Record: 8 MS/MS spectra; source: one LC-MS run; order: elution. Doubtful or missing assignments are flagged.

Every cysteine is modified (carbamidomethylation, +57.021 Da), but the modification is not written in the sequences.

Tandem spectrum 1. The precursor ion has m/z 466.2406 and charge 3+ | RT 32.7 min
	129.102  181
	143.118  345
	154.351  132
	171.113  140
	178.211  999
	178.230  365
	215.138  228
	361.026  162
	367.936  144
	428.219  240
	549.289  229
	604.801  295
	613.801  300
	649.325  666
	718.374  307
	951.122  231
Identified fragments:
  718.374 y5
  428.219 y6²⁺
  549.289 y8²⁺
  613.801 y9²⁺
  649.325 y10²⁺
  171.113 b2
  129.102 y1-H2O
  604.801 y9-H2O²⁺
  143.118 a2
Ranked matches: {"VAEIEHAEK[GG]EK": 0.90, "VAEIEHAEKEK[GG]": 0.10}
The site of the modification is ambiguous.

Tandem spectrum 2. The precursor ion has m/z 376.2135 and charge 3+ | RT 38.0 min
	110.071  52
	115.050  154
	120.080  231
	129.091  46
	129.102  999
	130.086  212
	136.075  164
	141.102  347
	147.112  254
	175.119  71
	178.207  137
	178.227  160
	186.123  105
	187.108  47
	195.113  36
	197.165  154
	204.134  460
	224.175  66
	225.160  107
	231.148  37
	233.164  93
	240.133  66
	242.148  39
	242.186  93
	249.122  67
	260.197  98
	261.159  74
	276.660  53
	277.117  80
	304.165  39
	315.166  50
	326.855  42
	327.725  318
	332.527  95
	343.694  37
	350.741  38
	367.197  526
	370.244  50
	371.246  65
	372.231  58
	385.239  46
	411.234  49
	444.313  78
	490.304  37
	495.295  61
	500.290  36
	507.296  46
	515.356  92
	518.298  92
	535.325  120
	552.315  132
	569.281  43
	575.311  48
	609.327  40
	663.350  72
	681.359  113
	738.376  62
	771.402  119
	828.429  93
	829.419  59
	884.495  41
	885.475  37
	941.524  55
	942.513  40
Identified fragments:
  147.112 y1
  204.134 y2
  367.197 y3
  609.327 y4
  738.376 y5
  242.186 b2
  518.298 b4
  129.102 y1-H2O
  130.086 y1-NH3
  187.108 y2-NH3
  224.175 b2-H2O
  225.160 b2-NH3
  371.246 b3-H2O
  372.231 b3-NH3
  186.123 b3-H2O²⁺
  500.290 b4-H2O
  490.304 a4
  120.080 Imm-F
  136.075 Imm-Y
Ranked matches: {"KLFEK[GG]YGK": 0.99}

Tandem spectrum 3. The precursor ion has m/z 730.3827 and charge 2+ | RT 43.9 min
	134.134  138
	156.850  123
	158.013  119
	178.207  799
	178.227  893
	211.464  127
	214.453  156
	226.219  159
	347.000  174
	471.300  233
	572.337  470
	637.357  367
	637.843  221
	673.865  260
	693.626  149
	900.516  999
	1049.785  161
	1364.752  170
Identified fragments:
  471.300 y5
  572.337 y6
  900.516 y10
  637.357 y12²⁺
Ranked matches: {"GEMK[GG]GSAITGPVAK": 0.90}

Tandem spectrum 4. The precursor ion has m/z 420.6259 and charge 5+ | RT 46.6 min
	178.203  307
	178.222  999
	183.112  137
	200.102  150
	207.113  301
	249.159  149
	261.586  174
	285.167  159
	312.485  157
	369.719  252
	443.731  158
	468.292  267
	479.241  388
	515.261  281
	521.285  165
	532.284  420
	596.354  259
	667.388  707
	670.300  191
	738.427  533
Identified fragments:
  468.292 y4
  596.354 y5
  667.388 y6
  738.427 y7
  369.719 y7²⁺
  285.167 b2
  515.261 b4
  479.241 b7²⁺
  200.102 internal AQ
Ranked matches: {"RQETK[GG]EAQLYAAQAHLK": 0.90}

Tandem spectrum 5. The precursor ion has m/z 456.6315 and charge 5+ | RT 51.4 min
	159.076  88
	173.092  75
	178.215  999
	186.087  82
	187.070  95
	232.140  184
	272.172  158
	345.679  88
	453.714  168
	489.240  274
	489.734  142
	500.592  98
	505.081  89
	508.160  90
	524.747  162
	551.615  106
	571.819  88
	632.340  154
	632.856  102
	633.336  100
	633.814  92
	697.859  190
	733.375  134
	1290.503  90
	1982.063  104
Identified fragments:
  272.172 y2
  345.679 y6²⁺
  453.714 y8²⁺
  489.240 y9²⁺
  524.747 y10²⁺
  633.814 y12²⁺
  186.087 b2
Ranked matches: {"ANATAK[GG]ATVAAFAASEGHSHPR": 0.90}

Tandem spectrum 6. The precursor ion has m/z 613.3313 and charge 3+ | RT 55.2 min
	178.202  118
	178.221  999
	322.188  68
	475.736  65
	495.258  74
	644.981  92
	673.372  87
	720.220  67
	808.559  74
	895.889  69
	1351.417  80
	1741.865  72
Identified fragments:
  673.372 y6
  322.188 b3
Ranked matches: {"ALHLLK[GG]AGCSPAVQMK": 0.60}

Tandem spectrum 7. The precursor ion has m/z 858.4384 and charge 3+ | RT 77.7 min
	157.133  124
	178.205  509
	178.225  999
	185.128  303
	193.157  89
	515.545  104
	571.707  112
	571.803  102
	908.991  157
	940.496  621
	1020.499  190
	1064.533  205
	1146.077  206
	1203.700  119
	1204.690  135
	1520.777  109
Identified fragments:
  1203.700 y10
  940.496 y16²⁺
  1020.499 y17²⁺
  185.128 b2
  157.133 a2
Ranked matches: {"IAVYSCPFDGM[Oxidation]ITETKGTVLIK[GG]": 0.30, "IAVYSCPFDGM[Oxidation]ITETK[GG]GTVLIK": 0.30}
The site of the modification is ambiguous.

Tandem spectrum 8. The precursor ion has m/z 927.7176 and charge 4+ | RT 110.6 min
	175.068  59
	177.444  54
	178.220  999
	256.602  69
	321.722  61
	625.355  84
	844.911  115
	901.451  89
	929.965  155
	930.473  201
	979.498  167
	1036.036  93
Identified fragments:
  625.355 y4
  844.911 y13²⁺
  901.451 y14²⁺
  929.965 y15²⁺
  979.498 y16²⁺
  1036.036 y17²⁺
  930.473 y15²⁺ 13C
Ranked matches: {"FQSAAIGALQEASEAYLVGLFEDTNLCAIHAK[GG]R": 0.60}

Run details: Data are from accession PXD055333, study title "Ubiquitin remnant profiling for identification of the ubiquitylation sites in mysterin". The analysed material came from Homo sapiens. Sample details: strain: HEK293T; material: cells; extract: K-ε-GG ubiquitin remnant peptide enrichment. Peptides were generated by digestion with trypsin. The peptide ions were fragmented by HCD; the mass spectrometer was Orbitrap Fusion Lumos.